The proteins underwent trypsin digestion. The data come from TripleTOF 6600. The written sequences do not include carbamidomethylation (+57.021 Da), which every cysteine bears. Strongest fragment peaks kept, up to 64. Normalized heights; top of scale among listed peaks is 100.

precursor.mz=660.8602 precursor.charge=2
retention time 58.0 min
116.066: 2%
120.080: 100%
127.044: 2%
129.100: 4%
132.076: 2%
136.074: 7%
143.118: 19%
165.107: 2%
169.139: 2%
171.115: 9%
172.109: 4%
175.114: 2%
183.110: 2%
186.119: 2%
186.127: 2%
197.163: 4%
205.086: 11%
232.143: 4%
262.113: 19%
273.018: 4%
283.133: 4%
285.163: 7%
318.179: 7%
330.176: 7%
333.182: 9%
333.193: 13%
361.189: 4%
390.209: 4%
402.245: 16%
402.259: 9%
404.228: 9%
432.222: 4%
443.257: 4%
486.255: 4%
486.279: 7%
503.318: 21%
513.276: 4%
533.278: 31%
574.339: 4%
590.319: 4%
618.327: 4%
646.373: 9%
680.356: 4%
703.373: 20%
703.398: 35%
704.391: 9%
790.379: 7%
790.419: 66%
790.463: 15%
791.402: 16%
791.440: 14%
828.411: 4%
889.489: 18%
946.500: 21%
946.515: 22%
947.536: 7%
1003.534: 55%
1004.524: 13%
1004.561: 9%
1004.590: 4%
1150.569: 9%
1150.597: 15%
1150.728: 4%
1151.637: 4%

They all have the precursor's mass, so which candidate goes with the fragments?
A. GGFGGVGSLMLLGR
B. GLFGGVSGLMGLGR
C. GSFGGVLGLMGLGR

Option B.

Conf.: near certain, 99%
Peak labels:
120.08 → imm(F)
143.12 → a2
171.12 → b2
175.11 → y1
232.14 → y2
318.18 → b3
361.19 → FGGV internal
402.25 → y4
404.23 → a5
432.22 → b5
513.28 → b6-H2O
533.28 → y5
618.33 → b7
646.37 → y6
703.40 → y7
704.39 → y7 isotope
790.42 → y8
889.49 → y9
946.52 → y10
1003.53 → y11
1004.52 → y11 isotope
1150.60 → y12